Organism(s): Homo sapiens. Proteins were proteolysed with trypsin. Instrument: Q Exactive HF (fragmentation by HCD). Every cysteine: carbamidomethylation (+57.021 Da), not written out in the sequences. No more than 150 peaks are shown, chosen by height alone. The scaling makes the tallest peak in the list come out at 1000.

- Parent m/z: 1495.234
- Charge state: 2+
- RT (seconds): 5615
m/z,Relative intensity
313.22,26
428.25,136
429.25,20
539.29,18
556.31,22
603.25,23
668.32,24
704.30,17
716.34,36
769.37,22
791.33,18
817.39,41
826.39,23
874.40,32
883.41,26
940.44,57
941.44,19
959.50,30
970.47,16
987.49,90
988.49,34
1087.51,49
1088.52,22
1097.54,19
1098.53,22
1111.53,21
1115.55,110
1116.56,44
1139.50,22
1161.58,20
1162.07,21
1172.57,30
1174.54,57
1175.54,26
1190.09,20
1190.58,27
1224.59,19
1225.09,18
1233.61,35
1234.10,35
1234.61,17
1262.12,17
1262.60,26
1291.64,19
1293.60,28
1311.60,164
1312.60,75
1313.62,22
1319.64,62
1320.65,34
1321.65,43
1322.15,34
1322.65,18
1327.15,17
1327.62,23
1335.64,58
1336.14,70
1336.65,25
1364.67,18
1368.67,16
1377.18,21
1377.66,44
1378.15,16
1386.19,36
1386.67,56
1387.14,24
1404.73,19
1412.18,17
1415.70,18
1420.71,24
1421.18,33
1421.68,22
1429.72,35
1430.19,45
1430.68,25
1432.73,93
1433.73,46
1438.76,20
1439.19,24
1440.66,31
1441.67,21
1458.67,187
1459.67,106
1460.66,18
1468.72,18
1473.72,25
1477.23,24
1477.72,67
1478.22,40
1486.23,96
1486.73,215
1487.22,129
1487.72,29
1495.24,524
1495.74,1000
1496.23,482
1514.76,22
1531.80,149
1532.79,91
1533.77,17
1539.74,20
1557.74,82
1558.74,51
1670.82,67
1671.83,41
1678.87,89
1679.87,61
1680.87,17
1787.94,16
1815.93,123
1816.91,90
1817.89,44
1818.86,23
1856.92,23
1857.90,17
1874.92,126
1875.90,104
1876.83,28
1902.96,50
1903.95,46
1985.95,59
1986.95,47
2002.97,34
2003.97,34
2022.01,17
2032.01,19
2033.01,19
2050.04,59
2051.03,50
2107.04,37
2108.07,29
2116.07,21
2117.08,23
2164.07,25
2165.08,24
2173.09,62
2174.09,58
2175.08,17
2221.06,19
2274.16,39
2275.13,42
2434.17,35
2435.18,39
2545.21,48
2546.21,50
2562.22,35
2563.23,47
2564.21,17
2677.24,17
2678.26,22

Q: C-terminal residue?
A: The residue is leucine or isoleucine (L/I).

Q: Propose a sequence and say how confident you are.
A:
1. KLADQCTGLQGFLVFHSFGGGTGSGFTSL - 0.99

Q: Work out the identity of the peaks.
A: 313.22 [b3], 428.25 [b4], 429.25 [b4 13C], 539.29 [b5-NH3], 556.31 [b5], 668.32 [y7], 716.34 [b6], 769.37 [y8], 817.39 [b7], 826.39 [y9], 874.40 [b8], 883.41 [y10], 940.44 [y11], 941.44 [y11 13C], 959.50 [a9], 970.47 [b9-NH3], 987.49 [b9], 988.49 [b9 13C], 1087.51 [y12], 1088.52 [y12 13C], 1097.54 [b10-H2O], 1098.53 [b10-NH3], 1115.55 [b10], 1116.56 [b10 13C], 1161.58 [b22++], 1172.57 [b11], 1174.54 [y13], 1175.54 [y13 13C], 1190.09 [b23++], 1224.59 [b24-H2O++], 1225.09 [b24-H2O++ 13C], 1233.61 [b24++], 1234.10 [b24++ 13C], 1234.61 [b24++ 13C2], 1262.12 [b25++], 1293.60 [y14-H2O], 1311.60 [y14], 1312.60 [y14 13C], 1319.64 [b12], 1320.65 [b12 13C], 1321.65 [b12 13C2], 1322.65 [b12 13C3], 1335.64 [b26++], 1336.14 [b26++ 13C], 1336.65 [b26++ 13C2], 1377.18 [b27-H2O++], 1377.66 [b27-NH3++], 1386.19 [b27++], 1404.73 [a13], 1415.70 [b13-NH3], 1421.18 [b28-NH3++], 1421.68 [b28-NH3++ 13C], 1432.73 [b13], 1433.73 [b13 13C], 1440.66 [y15-H2O], 1441.67 [y15-H2O 13C], 1458.67 [y15], 1459.67 [y15 13C], 1486.23 [prec-H2O++], 1486.73 [prec-NH3++], 1487.22 [prec-NH3++ 13C], 1487.72 [prec-NH3++ 13C2], 1495.24 [prec++], 1495.74 [prec++ 13C], 1496.23 [prec++ 13C2], 1514.76 [b14-NH3], 1531.80 [b14], 1532.79 [b14 13C], 1539.74 [y16-H2O], 1557.74 [y16], 1558.74 [y16 13C], 1670.82 [y17], 1671.83 [y17 13C], 1678.87 [b15], 1679.87 [b15 13C], 1680.87 [b15 13C2], 1815.93 [b16], 1817.89 [y18], 1856.92 [y19-H2O], 1874.92 [y19], 1902.96 [b17], 1903.95 [b17 13C], 1985.95 [y20-NH3], 1986.95 [y20-NH3 13C], 2002.97 [y20], 2003.97 [y20 13C], 2032.01 [b18-H2O], 2033.01 [b18-H2O 13C], 2050.04 [b18], 2051.03 [b18 13C], 2107.04 [b19], 2116.07 [y21], 2117.08 [y21 13C], 2164.07 [b20], 2165.08 [b20 13C], 2173.09 [y22], 2174.09 [y22 13C], 2175.08 [y22 13C2], 2221.06 [b21], 2274.16 [y23], 2434.17 [y24], 2435.18 [y24 13C], 2545.21 [y25-NH3], 2546.21 [y25-NH3 13C], 2562.22 [y25], 2563.23 [y25 13C], 2564.21 [y25 13C2], 2677.24 [y26], 2678.26 [y26 13C]